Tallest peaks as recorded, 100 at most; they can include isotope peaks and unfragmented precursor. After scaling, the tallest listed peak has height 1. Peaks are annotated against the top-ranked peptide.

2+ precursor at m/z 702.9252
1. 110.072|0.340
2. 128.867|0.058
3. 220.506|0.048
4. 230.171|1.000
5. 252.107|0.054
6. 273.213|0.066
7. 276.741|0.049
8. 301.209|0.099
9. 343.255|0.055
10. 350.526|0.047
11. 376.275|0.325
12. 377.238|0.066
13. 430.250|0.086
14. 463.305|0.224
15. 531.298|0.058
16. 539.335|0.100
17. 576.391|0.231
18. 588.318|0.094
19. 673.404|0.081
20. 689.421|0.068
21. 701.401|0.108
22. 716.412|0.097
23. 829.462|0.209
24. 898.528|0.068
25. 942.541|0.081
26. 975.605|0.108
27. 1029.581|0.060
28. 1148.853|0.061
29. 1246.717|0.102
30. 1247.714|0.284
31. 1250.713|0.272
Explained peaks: 376.275 is y1 +K(tmt); 463.305 is y2 +S; 576.391 is y3 +L; 975.605 is y7; 301.209 is b1 +(tmt)-A; 430.250 is b2 +E; 531.298 is b3 +T; 588.318 is b4 +G; 829.462 is b6 +LQ; 942.541 is b7 +L; 1029.581 is b8 +S; 273.213 is a1; 230.171 is cleaved tag
Assignment: (tmt)-AETGLQLSK(tmt) (prob. 0.99)
Modified residues: a TMT 6/10/11-plex tag on the N-terminus and a TMT 6/10/11-plex tag on K9
Calculated mass: 1403.8390 Da
Intensity explained: 57%
Cleavages seen: 7 of 8
Taxon: Homo sapiens
Neutral mass: 1403.836 Da

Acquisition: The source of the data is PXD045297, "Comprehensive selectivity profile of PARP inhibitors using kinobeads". This one is from Homo sapiens. Recorded for this sample: material: lysate mix of HEK293, K-562, HepG2 cells and placenta; method: kinobeads pull-down, TMT labelled. Enzymatic digestion was performed using trypsin.